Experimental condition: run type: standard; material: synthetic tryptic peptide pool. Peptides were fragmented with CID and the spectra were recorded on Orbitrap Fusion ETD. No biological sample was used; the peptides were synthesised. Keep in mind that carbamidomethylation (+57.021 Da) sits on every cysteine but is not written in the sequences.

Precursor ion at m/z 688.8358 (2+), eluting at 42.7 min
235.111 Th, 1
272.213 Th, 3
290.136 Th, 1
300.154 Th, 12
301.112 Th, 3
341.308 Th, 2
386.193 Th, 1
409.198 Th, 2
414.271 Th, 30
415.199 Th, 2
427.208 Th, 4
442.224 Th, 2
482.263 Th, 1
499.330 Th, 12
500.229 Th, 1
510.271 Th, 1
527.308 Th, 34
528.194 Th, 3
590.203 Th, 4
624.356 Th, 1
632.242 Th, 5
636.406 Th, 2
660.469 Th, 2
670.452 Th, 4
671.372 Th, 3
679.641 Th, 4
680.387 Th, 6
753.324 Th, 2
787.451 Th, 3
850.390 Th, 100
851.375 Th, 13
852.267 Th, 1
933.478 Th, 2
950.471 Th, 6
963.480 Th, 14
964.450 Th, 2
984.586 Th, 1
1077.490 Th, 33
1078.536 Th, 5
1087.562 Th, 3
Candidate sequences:
1. IWNLPYYHPSS, probability 0.99
Mods: none | Calculated monoisotopic mass: 1375.6561 Da | Precursor error: +0.7 ppm | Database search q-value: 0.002 | Order taken from the database: I1-W2, N3-L4, P9-S11
Assignments: 290.14 = y3, 510.27 = b4-NH3, 624.36 = b5, 753.32 = y6, 850.39 = y7, 950.47 = b7, 1077.49 = y9